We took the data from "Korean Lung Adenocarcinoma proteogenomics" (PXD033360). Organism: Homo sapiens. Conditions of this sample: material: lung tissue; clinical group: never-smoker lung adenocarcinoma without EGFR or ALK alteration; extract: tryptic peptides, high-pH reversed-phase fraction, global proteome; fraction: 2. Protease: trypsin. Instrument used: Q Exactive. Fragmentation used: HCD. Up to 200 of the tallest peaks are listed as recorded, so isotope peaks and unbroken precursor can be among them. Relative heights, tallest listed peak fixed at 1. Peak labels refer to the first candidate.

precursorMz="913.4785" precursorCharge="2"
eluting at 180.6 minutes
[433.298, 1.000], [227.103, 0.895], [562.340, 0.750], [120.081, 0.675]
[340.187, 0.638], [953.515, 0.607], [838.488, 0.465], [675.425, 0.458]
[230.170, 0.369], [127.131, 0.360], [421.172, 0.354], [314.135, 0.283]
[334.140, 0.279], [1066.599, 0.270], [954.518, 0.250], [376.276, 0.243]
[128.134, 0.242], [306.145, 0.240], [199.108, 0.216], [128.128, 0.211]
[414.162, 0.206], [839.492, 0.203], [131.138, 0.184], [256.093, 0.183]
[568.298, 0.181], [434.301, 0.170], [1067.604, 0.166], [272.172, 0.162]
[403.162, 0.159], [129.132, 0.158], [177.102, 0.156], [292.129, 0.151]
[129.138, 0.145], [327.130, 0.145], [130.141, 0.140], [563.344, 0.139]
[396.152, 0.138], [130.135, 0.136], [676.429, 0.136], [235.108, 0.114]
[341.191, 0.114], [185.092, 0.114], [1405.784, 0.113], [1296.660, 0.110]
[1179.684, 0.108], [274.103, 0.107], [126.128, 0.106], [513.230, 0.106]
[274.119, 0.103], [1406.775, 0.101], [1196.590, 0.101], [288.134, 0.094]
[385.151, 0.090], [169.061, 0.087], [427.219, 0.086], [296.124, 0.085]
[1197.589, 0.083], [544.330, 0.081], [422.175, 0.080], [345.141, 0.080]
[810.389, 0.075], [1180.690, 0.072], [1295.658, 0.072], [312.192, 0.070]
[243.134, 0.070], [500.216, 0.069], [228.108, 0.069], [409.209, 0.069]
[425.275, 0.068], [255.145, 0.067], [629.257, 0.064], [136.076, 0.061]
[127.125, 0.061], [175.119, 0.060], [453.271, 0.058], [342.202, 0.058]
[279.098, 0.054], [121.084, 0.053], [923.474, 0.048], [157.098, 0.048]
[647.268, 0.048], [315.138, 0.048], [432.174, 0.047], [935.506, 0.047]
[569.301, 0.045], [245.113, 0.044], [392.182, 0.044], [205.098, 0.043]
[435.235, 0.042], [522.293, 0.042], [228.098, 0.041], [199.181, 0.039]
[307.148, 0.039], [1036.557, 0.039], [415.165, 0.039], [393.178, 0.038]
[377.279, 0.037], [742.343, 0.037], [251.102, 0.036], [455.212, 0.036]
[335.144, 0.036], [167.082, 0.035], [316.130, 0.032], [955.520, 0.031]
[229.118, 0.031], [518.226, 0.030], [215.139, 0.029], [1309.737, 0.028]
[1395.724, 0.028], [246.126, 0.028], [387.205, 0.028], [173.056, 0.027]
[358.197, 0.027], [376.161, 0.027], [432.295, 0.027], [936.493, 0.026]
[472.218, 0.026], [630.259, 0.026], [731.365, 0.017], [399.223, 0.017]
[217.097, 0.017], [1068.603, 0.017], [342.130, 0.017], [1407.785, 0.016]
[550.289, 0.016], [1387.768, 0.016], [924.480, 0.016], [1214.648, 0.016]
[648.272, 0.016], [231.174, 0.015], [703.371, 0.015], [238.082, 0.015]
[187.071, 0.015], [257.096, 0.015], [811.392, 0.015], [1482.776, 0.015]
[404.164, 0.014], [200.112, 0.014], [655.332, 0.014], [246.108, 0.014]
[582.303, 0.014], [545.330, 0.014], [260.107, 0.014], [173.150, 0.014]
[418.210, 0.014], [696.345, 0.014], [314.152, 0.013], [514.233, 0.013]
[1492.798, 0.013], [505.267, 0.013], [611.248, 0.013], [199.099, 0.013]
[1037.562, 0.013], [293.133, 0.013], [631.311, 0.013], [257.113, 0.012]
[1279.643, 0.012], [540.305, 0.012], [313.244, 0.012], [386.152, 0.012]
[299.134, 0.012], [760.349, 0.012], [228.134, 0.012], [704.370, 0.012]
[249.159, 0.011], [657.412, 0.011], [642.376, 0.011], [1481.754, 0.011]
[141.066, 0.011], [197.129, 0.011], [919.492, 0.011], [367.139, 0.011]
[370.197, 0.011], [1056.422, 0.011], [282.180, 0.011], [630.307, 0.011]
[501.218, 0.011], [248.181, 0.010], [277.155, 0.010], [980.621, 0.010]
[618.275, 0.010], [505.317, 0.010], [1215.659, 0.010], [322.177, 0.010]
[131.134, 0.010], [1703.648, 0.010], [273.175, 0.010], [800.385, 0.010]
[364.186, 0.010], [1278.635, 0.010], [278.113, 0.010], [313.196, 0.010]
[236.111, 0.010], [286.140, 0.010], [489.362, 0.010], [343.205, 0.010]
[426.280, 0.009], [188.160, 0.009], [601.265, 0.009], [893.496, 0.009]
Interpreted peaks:
- y1 +K(+229.16), 376.28
- y2 +G, 433.30
- y3 +E, 562.34
- y4 +L, 675.43
- y5 +Y, 838.49
- y6 +D, 953.52
- y7 +I, 1066.60
- y8 +L, 1179.68
- y10 +PE, 1405.78
- y11 +S, 1492.80
- b2 +(+42.01)-SG, 187.07
- b3 +F, 334.14
- b4 +S, 421.17
- b5 +P, 518.23
- b6 +E, 647.27
- b7 +L, 760.35
- y3-H2O, 544.33
- y4-H2O, 657.41
- y6-H2O, 935.51
- y6-NH3, 936.49
- y10-H2O, 1387.77
- b2-H2O, 169.06
- b3-H2O, 316.13
- b4-H2O, 403.16
- b5-H2O, 500.22
- b6-H2O, 629.26
- b7-H2O, 742.34
- a3, 306.15
- a4, 393.18
- int SP-CO, 157.10
- int SP-H2O, 167.08
- int GF-CO, 177.10
- int SP, 185.09
- int PE-CO, 199.11
- int GF, 205.10
- int EL-CO, 215.14
- int FS-H2O, 217.10
- int PE, 227.10
- int ID, 229.12
- int FS, 235.11
- int EL, 243.13
- int YL-CO, 249.16
- int DY-CO, 251.10
- int GFS-H2O, 274.12
- int YL, 277.16
- int DY, 279.10
- int GFS, 292.13
- int SPE-H2O, 296.12
- int SPE, 314.14
- int PEL-H2O, 322.18
- int PEL, 340.19
- int LID, 342.20
- int IDY, 392.18
- int SPEL, 427.22
- int PELI, 453.27
- int LIDY, 505.27
- int PELID, 568.30
- int PELIDY, 731.37
- immonium F, 120.08
- immonium Y, 136.08
- whole tag, 230.17
- reporter ion, 126.13
- reporter ion, 127.13
- reporter ion, 127.13
- reporter ion, 128.13
- reporter ion, 128.13
- reporter ion, 129.13
- reporter ion, 129.14
- reporter ion, 130.14
- reporter ion, 130.14
- reporter ion, 131.13
- reporter ion, 131.14
- immonium F 13C, 121.08
- int PE-CO 13C, 200.11
- int PE 13C, 228.11
- whole tag 13C, 231.17
- int FS 13C, 236.11
- int GFS 13C, 293.13
- a3 13C, 307.15
- int SPE 13C, 315.14
- b3 13C, 335.14
- int PEL 13C, 341.19
- int LID 13C, 343.21
- y1 13C, 377.28
- b4-H2O 13C, 404.16
- b4 13C, 422.18
- y2 13C, 434.30
- b5-H2O 13C, 501.22
- y3-H2O 13C, 545.33
- y3 13C, 563.34
- int PELID 13C, 569.30
- b6-H2O 13C, 630.26
- b6 13C, 648.27
- y4 13C, 676.43
- y5 13C, 839.49
- y6 13C, 954.52
- y6 13C2, 955.52
- y7 13C, 1067.60
- y7 13C2, 1068.60
- y8 13C, 1180.69
Peptide candidates:
#1 (+42.01)-SGFSPELIDYLEGK(+229.16) - confident, 99%
Mods: acetylation on the N-terminus and a TMT 6/10/11-plex tag on K14 | Molecular formula: C81[13C]4H129N16[15N]O27 | Monoisotopic mass: 1824.9348 Da | Precursor mass error: +4.2 ppm | Bond coverage: 12 of 13 | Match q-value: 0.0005 | Species: Homo sapiens | Observed mass: 1824.942 Da